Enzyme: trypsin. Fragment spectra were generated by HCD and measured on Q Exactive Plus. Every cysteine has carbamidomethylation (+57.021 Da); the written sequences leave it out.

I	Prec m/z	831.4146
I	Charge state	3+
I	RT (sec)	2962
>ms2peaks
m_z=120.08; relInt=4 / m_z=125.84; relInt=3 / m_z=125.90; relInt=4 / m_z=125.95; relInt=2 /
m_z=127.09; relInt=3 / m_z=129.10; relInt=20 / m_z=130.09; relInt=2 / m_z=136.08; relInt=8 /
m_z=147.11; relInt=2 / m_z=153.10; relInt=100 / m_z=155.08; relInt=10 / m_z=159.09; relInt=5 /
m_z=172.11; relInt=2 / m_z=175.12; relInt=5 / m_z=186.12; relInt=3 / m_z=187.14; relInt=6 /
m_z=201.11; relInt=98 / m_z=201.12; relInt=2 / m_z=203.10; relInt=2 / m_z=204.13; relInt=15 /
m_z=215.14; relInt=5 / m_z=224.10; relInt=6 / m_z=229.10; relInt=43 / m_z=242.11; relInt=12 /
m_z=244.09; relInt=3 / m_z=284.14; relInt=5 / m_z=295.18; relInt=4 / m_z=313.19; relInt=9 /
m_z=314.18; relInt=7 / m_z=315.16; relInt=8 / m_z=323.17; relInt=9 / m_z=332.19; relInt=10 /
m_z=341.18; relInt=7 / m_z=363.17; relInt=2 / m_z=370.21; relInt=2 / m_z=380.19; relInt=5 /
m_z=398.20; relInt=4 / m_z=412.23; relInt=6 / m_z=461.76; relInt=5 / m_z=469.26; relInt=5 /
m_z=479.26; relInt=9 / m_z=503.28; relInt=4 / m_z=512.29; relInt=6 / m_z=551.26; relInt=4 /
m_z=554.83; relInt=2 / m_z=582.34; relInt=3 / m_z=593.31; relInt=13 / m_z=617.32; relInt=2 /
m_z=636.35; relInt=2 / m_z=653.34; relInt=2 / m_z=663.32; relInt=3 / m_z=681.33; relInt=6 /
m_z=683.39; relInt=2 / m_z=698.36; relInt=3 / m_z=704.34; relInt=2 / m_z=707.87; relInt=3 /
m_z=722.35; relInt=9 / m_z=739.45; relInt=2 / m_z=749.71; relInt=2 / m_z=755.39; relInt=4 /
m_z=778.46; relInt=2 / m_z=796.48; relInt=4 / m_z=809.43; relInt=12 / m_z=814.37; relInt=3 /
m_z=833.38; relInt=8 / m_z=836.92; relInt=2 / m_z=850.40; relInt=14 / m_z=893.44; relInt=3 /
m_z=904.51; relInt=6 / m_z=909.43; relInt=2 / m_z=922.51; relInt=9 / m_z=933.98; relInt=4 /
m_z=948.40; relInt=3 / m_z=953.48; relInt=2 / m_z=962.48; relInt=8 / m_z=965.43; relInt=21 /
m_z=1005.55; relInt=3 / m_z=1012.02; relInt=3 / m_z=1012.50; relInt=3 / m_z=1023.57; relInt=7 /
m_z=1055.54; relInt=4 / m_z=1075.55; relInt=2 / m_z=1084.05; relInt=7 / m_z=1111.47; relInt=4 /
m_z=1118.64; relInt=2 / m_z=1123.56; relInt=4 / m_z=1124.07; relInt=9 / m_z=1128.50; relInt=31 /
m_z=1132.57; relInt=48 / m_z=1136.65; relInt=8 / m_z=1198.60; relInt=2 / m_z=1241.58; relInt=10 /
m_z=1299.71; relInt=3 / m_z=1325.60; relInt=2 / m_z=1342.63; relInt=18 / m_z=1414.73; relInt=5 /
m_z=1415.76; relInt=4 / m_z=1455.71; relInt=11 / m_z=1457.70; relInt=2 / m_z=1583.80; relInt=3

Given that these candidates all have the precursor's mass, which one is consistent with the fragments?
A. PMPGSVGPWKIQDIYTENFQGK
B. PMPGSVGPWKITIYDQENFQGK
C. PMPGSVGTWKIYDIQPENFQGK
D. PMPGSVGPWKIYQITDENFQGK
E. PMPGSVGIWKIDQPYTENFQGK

Best fit: B
Matched b and y ions per candidate: 17 for A, 21 for B, 13 for C, 17 for D and 13 for E.

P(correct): 0.98
Fragment annotation:
120.08 immonium F
127.09 int. PG-CO
129.10 y_1-H2O
130.09 y_1-NH3
136.08 immonium Y
147.11 y_1
155.08 int. PG
159.09 immonium W
186.12 y_2-H2O
187.14 int. IT-CO
201.11 a_2
204.13 y_2
215.14 int. IT
224.10 int. PGS-H2O
229.10 b_2
242.11 int. PGS
244.09 int. DQ
284.14 int. PW
314.18 y_3-H2O
315.16 y_3-NH3
332.19 y_3
341.18 int. PGSV
398.20 int. PGSVG
412.23 int. PWK
469.26 int. GPWK
479.26 y_4
551.26 b_6-H2O
593.31 y_5
617.32 b_12-H2O++
704.34 y_6-H2O
722.35 y_6
739.45 int. PWKITI
755.39 y_20+++
833.38 y_7-NH3
850.40 y_7
909.43 b_9
933.98 y_15++
948.40 y_8-NH3
953.48 y_16-H2O++
962.48 y_16++
965.43 y_8
1012.02 y_17++
1055.54 y_18++
1084.05 y_19++
1111.47 y_9-NH3
1123.56 y_20-H2O++
1124.07 y_20-NH3++
1128.50 y_9
1132.57 y_20++
1241.58 y_10
1325.60 y_11-NH3
1342.63 y_11
1455.71 y_12
1583.80 y_13